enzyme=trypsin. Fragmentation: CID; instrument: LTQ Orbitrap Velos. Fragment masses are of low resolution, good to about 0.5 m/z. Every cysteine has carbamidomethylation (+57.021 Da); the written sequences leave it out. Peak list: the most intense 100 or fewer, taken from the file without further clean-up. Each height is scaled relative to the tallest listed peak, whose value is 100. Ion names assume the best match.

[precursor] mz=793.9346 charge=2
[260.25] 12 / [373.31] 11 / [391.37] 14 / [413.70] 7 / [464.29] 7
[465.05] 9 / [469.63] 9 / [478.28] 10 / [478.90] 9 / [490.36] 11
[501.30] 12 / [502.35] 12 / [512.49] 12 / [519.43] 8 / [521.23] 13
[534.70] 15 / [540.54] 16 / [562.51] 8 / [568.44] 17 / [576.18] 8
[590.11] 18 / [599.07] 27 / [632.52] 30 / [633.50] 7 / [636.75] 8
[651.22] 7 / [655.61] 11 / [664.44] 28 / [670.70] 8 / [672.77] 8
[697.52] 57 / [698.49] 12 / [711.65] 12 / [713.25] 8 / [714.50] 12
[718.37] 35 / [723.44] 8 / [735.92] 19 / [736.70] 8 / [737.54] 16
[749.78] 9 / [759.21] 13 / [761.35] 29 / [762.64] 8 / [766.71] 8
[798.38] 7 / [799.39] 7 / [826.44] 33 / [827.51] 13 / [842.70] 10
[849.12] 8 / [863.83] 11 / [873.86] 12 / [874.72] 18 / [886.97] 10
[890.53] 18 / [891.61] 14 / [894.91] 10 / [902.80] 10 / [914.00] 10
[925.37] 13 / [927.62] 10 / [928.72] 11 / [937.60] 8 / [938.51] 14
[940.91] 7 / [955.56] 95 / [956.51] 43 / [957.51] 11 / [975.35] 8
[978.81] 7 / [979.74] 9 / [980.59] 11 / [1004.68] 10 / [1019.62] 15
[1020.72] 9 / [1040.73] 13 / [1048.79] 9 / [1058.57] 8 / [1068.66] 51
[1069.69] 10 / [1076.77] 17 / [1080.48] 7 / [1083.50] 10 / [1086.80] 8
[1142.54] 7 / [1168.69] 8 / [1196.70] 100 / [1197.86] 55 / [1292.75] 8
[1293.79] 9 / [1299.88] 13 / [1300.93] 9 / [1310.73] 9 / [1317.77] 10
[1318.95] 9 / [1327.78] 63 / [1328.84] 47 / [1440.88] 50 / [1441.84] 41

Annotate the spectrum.
260.25 y2, 391.37 y3, 519.43 y4, 632.52 y5, 890.53 y7, 1019.62 y8, 1317.77 y11, 737.54 y12(2+), 568.44 b5, 697.52 b6, 826.44 b7, 955.56 b8, 1068.66 b9, 1196.70 b10, 1327.78 b11, 1440.88 b12, 373.31 y3-H2O, 937.60 b8-H2O, 938.51 b8-NH3, 1310.73 b11-NH3, 540.54 a5, 927.62 a8, 1168.69 a10, 501.30 y4-H2O or y8-H2O(2+), 633.50 y5 iso1, 698.49 b6 iso1, 827.51 b7 iso1, 956.51 b8 iso1, 1020.72 y8 iso1, 1069.69 b9 iso1, 1197.86 b10 iso1, 1318.95 y11 iso1, 1328.84 b11 iso1, 1441.84 b12 iso1

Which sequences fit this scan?
LRANIEEELQMLK
Probability: 99%

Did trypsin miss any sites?
1 (after R2).